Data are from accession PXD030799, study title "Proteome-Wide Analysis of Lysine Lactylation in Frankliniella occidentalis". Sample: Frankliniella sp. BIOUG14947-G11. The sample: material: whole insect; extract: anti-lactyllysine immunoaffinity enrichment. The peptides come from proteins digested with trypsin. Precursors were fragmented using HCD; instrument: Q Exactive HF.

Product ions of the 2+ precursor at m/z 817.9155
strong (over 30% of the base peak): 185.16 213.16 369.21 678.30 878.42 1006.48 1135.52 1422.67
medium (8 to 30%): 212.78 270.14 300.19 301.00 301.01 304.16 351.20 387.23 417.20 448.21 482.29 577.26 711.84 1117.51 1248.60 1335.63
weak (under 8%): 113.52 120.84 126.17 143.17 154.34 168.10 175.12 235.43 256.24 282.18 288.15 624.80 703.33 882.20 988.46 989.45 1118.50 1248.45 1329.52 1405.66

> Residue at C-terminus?
Arginine (R).

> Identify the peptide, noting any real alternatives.
VISSIEQK(lac)TEGSER, probability 90%

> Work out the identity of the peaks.
y9+ = 1135.52, a2+ = 185.16, y12+ = 1422.67, y8+ = 1006.48, b2+ = 213.16, y6+ = 678.30, b4-H2O+ = 369.21, y7+ = 878.42, y10+ = 1248.60, y4+ = 448.21, y11+ = 1335.63, int ISS-H2O = 270.14, y12++ = 711.84, y5+ = 577.26, b3+ = 300.19, b5-H2O+ = 482.29, y9-H2O+ = 1117.51, int SSIE = 417.20, b4+ = 387.23, y2+ = 304.16, y8-H2O+ = 988.46, y8-NH3+ = 989.45, y1+ = 175.12, y9-NH3+ = 1118.50, int ISS = 288.15, b3-H2O+ = 282.18